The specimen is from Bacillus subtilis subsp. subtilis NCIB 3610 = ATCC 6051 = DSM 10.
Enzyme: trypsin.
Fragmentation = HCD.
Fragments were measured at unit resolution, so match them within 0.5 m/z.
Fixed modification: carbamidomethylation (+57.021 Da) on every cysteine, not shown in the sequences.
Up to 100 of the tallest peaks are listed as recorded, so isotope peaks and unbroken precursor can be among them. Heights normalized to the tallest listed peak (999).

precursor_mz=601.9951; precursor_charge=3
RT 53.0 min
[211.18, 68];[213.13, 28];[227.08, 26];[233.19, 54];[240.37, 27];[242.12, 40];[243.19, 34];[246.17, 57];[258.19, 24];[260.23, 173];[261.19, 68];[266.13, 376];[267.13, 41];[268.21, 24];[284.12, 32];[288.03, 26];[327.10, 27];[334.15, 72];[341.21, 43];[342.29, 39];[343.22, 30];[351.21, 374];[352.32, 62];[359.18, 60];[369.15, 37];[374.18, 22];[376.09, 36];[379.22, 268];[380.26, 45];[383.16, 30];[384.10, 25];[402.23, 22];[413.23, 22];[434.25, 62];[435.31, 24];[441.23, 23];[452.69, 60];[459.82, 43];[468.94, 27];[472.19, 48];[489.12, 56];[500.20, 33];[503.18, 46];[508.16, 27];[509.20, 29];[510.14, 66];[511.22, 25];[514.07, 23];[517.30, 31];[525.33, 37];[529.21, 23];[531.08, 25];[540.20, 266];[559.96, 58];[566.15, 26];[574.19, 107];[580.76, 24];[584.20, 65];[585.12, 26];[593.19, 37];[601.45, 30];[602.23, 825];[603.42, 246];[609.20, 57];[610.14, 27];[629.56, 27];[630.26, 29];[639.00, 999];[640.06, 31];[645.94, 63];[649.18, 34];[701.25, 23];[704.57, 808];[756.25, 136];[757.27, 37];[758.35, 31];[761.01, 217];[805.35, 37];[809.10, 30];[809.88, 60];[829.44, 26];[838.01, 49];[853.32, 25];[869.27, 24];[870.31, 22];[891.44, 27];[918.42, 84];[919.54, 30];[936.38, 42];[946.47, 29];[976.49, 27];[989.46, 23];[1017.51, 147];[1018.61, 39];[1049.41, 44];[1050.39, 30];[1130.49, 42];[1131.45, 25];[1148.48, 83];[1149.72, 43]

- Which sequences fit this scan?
  EGPLMASVDRFEIVIK (almost certain, 99%)

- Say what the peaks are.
  260.23 -> y2 +IK | 359.18 -> y3 +V | 639.00 -> y11 2+ | 704.57 -> y12 2+ +M | 761.01 -> y13 2+ +L | 540.20 -> y14 3+ +P | 284.12 -> b3 +EGP | 266.13 -> b3-H2O | 379.22 -> b4-H2O | 380.26 -> b4-H2O M+1

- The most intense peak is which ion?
  The peak at m/z 639.00 comes from y11 2+, that is, the last 11 residues (ASVDRFEIVIK), charge 2+.